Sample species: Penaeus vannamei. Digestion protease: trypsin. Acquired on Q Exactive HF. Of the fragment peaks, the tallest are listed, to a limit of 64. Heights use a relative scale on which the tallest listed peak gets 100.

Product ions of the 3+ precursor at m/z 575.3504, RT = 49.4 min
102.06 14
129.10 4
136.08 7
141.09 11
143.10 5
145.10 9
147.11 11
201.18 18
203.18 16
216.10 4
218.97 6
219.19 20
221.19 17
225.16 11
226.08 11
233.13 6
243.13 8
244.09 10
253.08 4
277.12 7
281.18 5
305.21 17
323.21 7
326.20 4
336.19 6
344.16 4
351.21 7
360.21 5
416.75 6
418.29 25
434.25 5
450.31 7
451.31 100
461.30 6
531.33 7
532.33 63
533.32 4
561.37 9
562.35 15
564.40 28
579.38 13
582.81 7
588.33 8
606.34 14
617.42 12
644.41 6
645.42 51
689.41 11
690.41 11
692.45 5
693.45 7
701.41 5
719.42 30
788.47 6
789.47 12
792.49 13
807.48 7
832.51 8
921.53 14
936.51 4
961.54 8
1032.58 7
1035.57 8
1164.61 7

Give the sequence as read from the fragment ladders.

The precursor m/z of 575.3504 at charge 3+ translates to a neutral mass of 1723.029 Da.

The y ladder begins at 19.018 (water plus a proton) and is read from the C-terminus:
y1 451.31: +432.29 = K(+304.21)
y2 579.38: +128.07 = Q
y3 692.45: +113.07 = L/I
What is left from the last y ion to MH+: 1031.59 = a gap that this step does not resolve

b series (read from the N-terminus; start 1.007, a proton):
b1 434.25: +433.24 = E with the terminal +304.21
b3 606.34: +172.09 = possibly A + T
b4 719.42: +113.08 = L/I
b5 832.51: +113.09 = L/I
b6 961.54: +129.03 = E
b7 1032.58: +71.04 = A
MH+ less water exceeds the last b ion by 673.45, corresponding to a gap that this step does not resolve

These steps get as far as (+304.21)-E<172.09>LLEALQK(+304.21), leaving the gaps open. Mass does not tell L from I, so L stands for either.

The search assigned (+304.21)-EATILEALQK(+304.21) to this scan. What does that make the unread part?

172.09: AT, 172.085 by calculation
Its calculated mass is 1723.034 Da, and the precursor gives 1723.029.

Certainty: 99%
What each peak is: 451.31 [y1], 719.42 [b4], 562.35 [y2-NH3], 606.34 [b3], 102.06 [immonium E], 579.38 [y2], 961.54 [b6], 588.33 [b3-H2O], 832.51 [b5], 1032.58 [b7], 692.45 [y3], 434.25 [b1], 701.41 [b4-H2O]